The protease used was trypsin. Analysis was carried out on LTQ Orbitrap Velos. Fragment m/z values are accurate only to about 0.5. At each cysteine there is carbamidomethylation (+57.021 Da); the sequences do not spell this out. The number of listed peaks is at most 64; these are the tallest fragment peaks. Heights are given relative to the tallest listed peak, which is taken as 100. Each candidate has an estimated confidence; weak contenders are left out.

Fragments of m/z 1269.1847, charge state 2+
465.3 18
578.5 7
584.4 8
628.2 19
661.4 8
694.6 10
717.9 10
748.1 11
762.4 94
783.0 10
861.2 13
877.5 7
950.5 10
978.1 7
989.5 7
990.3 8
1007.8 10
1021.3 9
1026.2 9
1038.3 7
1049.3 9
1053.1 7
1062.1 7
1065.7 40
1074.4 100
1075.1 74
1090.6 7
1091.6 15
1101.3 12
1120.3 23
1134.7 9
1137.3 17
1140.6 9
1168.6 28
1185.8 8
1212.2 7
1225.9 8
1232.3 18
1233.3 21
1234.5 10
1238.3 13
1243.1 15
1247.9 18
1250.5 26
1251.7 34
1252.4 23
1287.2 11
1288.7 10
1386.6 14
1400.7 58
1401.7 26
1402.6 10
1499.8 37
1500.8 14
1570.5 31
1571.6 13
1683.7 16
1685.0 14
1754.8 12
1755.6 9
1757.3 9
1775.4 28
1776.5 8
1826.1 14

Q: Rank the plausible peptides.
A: NSGMPPGAAAIAVLPVTLDTPM[Oxidation]NRK
P(correct): 0.90

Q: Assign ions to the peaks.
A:
- 584.4: b6
- 661.4: y5
- 762.4: y6
- 877.5: y7
- 990.3: y8
- 1021.3: b12-NH3
- 1026.2: y20(2+)
- 1038.3: b12
- 1065.7: y21-H2O(2+)
- 1075.1: y21(2+)
- 1091.6: y9
- 1137.3: b13
- 1168.6: y23(2+)
- 1212.2: y24(2+)
- 1250.5: b14
- 1400.7: y12
- 1401.7: y12 iso1
- 1499.8: y13
- 1500.8: y13 iso1
- 1570.5: y14
- 1571.6: y14 iso1
- 1683.7: y15
- 1754.8: y16
- 1826.1: y17

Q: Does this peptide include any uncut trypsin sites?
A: 1 missed, following R24.

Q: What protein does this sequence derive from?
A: Dihydropteridine reductase (QDPR, P09417), residues 168 to 192.